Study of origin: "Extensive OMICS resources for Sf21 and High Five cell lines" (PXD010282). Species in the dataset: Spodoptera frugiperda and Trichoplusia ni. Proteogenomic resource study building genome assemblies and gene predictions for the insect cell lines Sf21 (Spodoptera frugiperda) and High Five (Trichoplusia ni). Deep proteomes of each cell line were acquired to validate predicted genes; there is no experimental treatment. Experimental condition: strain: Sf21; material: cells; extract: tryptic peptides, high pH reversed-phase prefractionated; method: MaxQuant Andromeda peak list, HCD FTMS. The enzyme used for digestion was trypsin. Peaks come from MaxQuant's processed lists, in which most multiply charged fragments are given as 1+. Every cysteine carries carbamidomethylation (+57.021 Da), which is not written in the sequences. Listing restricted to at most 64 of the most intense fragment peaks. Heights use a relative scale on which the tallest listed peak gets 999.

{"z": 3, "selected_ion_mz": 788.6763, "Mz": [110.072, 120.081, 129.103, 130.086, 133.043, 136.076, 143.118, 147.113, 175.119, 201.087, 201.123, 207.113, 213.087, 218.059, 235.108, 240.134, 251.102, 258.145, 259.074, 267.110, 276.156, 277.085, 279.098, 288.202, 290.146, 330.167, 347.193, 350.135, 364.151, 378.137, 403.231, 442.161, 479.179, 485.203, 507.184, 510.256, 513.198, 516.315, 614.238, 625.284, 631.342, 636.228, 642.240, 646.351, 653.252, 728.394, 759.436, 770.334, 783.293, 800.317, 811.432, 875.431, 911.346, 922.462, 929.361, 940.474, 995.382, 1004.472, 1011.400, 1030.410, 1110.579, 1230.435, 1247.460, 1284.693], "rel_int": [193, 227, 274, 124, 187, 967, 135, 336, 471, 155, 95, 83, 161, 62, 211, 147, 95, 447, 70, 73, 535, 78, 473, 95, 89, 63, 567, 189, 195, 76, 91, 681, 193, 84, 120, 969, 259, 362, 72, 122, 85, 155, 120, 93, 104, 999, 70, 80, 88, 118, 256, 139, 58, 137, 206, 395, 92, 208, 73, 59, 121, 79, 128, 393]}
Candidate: QEHEEFETCGIEM[Oxidation]PDLLDR [99%]
PTMs: oxidation on M13
Formula: C98H150N26O38S2
Monoisotopic mass: 2363.0046 Da
Precursor mass error: +1.1 ppm
Share of listed intensity explained: 36%
Cleavages seen: 13 of 18
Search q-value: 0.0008
Observed mass: 2363.007 Da
Residues the ladder does not order: Q1-E5, C9-G10
Fragment assignments: 110.07 = imm. H, 120.08 = imm. F, 133.04 = imm. C(cam), 175.12 = y1, 290.15 = y2, 378.14 = b3-NH3, 403.23 = y3, 507.18 = b4-NH3, 516.32 = y4, 631.34 = y5, 636.23 = b5-NH3, 653.25 = b5, 728.39 = y6, 783.29 = b6-NH3, 800.32 = b6, 811.43 = y7-CH4SO, 875.43 = y7, 911.35 = b7-H2O, 929.36 = b7, 940.47 = y8-CH4SO, 1004.47 = y8, 1030.41 = b8, 1110.58 = y10-CH4SO, 1230.44 = b10-NH3, 1247.46 = b10